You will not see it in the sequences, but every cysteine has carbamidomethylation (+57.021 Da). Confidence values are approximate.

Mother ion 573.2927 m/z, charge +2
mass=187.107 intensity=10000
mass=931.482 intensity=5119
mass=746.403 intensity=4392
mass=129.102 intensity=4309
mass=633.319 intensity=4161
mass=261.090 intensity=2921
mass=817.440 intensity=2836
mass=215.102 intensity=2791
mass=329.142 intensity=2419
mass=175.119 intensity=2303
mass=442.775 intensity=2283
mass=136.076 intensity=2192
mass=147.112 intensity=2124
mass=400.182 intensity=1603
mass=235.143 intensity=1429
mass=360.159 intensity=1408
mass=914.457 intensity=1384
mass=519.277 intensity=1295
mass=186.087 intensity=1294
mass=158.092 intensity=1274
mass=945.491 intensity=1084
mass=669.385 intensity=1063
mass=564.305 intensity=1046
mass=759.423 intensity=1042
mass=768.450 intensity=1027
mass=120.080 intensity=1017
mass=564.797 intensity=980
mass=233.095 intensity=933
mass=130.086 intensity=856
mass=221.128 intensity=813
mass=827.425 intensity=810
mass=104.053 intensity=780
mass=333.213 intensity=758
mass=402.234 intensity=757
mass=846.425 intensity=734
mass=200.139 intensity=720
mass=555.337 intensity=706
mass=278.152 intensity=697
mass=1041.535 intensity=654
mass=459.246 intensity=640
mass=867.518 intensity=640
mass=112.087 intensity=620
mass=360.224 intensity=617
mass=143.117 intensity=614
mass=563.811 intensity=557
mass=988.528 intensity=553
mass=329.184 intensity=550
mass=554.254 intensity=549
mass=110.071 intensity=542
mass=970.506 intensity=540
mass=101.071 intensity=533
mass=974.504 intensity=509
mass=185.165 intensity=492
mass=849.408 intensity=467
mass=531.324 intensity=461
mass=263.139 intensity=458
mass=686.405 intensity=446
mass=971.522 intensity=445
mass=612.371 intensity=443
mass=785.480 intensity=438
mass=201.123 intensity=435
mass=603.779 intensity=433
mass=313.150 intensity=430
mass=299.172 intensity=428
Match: DVNALNGESVK, 99%
Mods: none | Error: -1.4 ppm | Explained intensity: 54% | Bonds covered: 7 of 10 | From protein: Na(+)-translocating NADH-quinone reductase subunit A (nqrA, A0A412NXR9) | Taxon: Bacteroides intestinalis | Measured neutral mass: 1144.571 Da
Ion assignments: 187.107 [a2]; 931.482 [y9]; 746.403 [y7]; 129.102 [y1-H2O]; 633.319 [y6]; 817.440 [y8]; 215.102 [b2]; 329.142 [b3]; 147.112 [y1]; 400.182 [b4]; 914.457 [y9-NH3]; 519.277 [y5]; 186.087 [int NA]; 158.092 [int NA-CO]; 130.086 [y1-NH3]; 333.213 [y3]; 299.172 [int NAL]

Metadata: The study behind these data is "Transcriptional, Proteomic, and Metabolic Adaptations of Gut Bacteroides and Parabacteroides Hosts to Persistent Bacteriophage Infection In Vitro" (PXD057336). The enzyme used for digestion was trypsin. Measured on Orbitrap Exploris 480 (HCD).